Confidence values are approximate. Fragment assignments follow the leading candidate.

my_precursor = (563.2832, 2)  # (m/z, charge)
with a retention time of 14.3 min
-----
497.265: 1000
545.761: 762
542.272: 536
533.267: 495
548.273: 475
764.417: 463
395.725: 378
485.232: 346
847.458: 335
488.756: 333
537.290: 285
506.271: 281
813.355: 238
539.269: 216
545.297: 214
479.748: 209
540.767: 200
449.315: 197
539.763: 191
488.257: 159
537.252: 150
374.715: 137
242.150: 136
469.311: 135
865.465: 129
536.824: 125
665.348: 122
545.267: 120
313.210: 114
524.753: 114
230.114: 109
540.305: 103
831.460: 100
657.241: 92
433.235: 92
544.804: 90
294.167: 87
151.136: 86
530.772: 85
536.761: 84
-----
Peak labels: 313.210 b2, 395.725 b6²⁺, 479.748 b8-H2O²⁺, 485.232 y8²⁺, 488.756 b8²⁺, 813.355 y7
Proposed peptides:
* RRFSSREGM | 0.99
Theoretical neutral mass: 1124.5509 Da; Precursor mass error: +0.8 ppm; Explained intensity: 17%; Bonds covered: 4 of 8; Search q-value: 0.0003

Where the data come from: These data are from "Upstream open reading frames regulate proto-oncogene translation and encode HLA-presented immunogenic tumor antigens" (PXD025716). This one is from Homo sapiens. Recorded for this sample: material: CD34-enriched hematopoietic progenitor cells from mobilized blood; clinical group: benign (no hematological malignancy); extract: HLA class I peptides (W6/32 immunoaffinity); method: nano-LC-MS/MS, Orbitrap Fusion Lumos, CID, positive. Keep in mind that nobody digested this sample with a protease before measuring it. Fragmentation type: CID.